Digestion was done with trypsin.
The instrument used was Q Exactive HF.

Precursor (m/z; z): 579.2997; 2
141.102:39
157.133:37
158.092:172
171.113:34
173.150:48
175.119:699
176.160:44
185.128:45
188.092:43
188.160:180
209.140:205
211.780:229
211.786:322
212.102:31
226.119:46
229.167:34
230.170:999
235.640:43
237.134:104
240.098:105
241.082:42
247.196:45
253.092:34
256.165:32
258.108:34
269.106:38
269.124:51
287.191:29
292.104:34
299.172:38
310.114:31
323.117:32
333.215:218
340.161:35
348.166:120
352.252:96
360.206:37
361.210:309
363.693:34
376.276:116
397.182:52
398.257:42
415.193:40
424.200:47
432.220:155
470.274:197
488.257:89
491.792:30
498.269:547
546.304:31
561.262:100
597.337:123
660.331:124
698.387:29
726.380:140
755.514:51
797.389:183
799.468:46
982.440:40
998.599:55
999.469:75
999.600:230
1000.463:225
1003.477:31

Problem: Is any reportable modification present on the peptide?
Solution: Yes; a TMT 6/10/11-plex tag on the N-terminus.

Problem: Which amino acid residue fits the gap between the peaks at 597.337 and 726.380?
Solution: Here the gap is 129.043, a match for glutamate (E) with its residue mass of 129.043.

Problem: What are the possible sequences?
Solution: {"[+229.1629]-MHVEQER": "99%"}

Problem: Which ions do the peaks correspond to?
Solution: y1-NH3 at 158.092; y1 at 175.119; internal-HV-CO at 209.140; tag ion at 230.170; internal-HV at 237.134; internal-EQ-H2O at 240.098; internal-EQ at 258.108; a1 at 333.215; b1 at 361.210; b4++ at 363.693; y3-NH3 at 415.193; y3 at 432.220; a2 at 470.274; b2 at 498.269; y4 at 561.262; b3 at 597.337; y5 at 660.331; a4 at 698.387; b4 at 726.380; y6 at 797.389

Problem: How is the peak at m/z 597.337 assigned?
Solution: The ion observed at m/z 597.337 is b3. It represents the first 3 residues (MHV), charge 1+.

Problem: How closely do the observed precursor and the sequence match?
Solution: The calculated m/z comes out at 579.3004, for an error of -1.2 ppm.

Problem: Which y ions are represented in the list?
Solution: y1, y3, y4, y5 and y6.

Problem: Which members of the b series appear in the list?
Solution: b1, b2, b3 and b4.